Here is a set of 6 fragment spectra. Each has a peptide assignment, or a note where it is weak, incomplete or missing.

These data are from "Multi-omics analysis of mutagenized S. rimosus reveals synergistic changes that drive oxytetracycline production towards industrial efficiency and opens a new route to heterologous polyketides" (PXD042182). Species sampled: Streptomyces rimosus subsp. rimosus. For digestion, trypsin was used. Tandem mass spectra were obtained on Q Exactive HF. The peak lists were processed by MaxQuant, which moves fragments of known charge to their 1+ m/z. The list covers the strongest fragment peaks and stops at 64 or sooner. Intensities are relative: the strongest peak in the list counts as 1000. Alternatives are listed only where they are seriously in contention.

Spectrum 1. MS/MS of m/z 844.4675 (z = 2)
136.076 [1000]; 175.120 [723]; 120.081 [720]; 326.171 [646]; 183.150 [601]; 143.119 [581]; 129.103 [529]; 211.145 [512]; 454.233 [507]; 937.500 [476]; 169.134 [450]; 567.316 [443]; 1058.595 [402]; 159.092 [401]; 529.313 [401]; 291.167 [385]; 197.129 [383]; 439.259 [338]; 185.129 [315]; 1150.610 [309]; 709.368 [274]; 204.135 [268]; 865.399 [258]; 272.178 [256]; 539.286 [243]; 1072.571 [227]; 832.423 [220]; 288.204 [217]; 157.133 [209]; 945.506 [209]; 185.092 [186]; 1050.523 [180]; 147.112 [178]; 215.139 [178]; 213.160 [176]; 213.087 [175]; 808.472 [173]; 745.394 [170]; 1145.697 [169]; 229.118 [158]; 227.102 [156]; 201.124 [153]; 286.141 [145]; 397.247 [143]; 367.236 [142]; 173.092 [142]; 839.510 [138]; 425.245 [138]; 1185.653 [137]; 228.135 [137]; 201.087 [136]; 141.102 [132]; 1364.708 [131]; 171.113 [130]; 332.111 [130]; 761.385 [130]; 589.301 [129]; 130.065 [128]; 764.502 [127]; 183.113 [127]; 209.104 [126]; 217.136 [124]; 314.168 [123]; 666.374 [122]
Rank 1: no reliable match

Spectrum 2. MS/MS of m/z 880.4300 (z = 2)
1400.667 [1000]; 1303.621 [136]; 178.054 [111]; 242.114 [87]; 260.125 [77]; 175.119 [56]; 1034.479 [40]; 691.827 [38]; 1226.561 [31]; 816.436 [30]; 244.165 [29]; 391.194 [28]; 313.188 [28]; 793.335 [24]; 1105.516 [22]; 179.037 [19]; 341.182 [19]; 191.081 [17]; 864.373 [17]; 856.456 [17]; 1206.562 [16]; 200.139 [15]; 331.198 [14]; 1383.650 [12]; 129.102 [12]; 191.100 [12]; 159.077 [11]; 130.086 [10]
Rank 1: TGTVPPTAGLASAEDTDR as its M+1 isotope [secure]
What each peak is:
159.077,b2
175.119,y1
242.114,b3-H2O
260.125,b3
313.188,internal-AGLA
341.182,b4-H2O
391.194,y3
691.827,y14-H2O++
793.335,y7
864.373,y8
1034.479,y10
1105.516,y11
1206.562,y12
1303.621,y13
1383.650,y14-NH3
1400.667,y14

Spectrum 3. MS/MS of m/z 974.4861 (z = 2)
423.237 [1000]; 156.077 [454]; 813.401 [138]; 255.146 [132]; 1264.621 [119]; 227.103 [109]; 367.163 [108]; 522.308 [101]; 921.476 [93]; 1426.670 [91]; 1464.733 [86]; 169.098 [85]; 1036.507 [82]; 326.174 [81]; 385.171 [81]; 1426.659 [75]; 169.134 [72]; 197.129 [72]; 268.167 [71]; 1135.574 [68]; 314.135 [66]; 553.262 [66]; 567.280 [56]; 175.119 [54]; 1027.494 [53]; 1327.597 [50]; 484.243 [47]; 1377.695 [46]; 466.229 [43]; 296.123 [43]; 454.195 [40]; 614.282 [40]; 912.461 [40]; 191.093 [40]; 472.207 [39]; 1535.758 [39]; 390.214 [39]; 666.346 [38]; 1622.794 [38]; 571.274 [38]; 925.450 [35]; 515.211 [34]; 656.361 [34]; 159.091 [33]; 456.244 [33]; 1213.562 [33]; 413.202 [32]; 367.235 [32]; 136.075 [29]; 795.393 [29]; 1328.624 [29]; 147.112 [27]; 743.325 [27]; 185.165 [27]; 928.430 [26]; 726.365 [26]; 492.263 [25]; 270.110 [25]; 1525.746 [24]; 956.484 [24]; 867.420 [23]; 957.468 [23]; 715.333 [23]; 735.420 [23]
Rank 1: VPESASIEVDGENVVPAVH [secure]
What each peak is:
156.077,y1
169.098,internal-PA
169.134,a2
197.129,b2
227.103,internal-PE
255.146,y2
268.167,internal-VPA
296.123,internal-PES-H2O
314.135,internal-PES
326.174,b3
367.235,internal-VVPA
385.171,internal-PESA
413.202,b4
423.237,y4
456.244,a5
466.229,b5-H2O
472.207,internal-PESAS
484.243,b5
522.308,y5
553.262,b6-H2O
571.274,b6
666.346,b7-H2O
735.420,y7
795.393,b8-H2O
813.401,b8
867.420,y17-H2O++
912.461,b9
921.476,y9
1027.494,b10
1036.507,y10
1135.574,y11
1213.562,b12
1264.621,y12
1327.597,b13
1377.695,y13
1426.670,b14
1464.733,y14
1525.746,b15
1535.758,y15
1622.794,b16

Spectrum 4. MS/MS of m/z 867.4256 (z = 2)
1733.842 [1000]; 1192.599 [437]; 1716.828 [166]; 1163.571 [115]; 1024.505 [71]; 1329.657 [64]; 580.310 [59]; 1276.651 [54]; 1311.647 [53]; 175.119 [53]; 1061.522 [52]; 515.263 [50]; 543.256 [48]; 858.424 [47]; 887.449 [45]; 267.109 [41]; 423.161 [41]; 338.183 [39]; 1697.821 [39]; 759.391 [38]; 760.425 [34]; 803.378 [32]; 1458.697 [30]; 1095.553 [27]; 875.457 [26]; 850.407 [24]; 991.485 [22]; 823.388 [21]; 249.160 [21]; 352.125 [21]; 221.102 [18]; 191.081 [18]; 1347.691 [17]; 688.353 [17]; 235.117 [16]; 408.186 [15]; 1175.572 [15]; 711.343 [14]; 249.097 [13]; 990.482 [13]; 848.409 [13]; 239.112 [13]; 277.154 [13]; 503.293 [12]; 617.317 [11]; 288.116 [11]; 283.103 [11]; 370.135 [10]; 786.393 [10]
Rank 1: QGNSALTADDKESAVAR as its M+1 isotope [probable]
What each peak is:
175.119,y1
283.103,b3-NH3
370.135,b4-NH3
503.293,y5
760.425,y7
875.457,y8
990.482,y9
991.485,y9 M+1
1061.522,y10
1329.657,y13-NH3

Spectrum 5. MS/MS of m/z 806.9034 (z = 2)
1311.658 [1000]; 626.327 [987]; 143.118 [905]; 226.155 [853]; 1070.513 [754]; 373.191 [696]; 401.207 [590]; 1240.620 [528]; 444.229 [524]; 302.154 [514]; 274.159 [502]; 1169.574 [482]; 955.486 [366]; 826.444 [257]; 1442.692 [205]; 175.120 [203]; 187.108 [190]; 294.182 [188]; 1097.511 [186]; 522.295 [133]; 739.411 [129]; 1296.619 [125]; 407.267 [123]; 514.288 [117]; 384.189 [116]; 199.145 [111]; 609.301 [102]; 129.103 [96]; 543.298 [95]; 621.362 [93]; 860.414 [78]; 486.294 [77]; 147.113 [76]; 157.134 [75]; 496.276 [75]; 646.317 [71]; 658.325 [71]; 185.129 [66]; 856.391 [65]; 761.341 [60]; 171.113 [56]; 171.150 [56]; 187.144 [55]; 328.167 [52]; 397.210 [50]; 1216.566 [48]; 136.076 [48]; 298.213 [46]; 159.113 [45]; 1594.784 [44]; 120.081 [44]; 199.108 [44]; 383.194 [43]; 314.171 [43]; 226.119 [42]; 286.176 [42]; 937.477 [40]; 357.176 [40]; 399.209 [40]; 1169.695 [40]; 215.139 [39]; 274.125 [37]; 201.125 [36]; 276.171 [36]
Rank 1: (cam)-LMAAVDESIPQPER [probable]
What each peak is:
143.118,a1
171.113,b1
175.120,y1
201.125,internal-SI
226.119,internal-PQ
274.125,internal-MAA
274.159,a2
302.154,b2
357.176,internal-AAVD
373.191,b3
384.189,y3-NH3
444.229,b4
543.298,b5
609.301,y5-NH3
626.327,y5
658.325,b6
739.411,y6
826.444,y7
856.391,b8-H2O
937.477,y8-H2O
955.486,y8
1070.513,y9
1169.574,y10
1240.620,y11
1311.658,y12
1442.692,y13

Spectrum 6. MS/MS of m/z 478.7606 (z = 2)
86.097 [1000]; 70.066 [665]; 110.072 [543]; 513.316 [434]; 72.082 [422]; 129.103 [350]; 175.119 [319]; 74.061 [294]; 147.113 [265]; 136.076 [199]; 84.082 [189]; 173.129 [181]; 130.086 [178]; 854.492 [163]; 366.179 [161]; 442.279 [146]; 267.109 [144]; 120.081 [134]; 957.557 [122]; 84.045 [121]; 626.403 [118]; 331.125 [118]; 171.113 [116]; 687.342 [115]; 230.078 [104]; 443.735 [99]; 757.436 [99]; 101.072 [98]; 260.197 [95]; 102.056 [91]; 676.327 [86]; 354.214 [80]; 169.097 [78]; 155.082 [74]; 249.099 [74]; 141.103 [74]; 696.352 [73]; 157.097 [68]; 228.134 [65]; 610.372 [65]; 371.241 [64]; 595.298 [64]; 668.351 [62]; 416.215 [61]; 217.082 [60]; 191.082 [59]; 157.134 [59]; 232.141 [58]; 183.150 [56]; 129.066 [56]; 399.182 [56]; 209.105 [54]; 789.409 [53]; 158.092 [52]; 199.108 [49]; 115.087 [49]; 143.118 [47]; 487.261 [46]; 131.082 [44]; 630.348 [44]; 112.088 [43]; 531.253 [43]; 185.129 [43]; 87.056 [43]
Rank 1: TN(deam)NIAAPVR [secure]
What each peak is:
70.066,imm P
72.082,imm V
74.061,a1
86.097,imm L/I
87.056,imm N
112.088,imm R-NH3
141.103,internal-AP-CO
157.134,internal-IA-CO
158.092,y1-NH3
169.097,internal-AP
175.119,y1
185.129,internal-IA
217.082,b2
228.134,internal-NI
230.078,internal-N(deam)N
331.125,b3
354.214,y3-NH3
371.241,y3
442.279,y4
513.316,y5
626.403,y6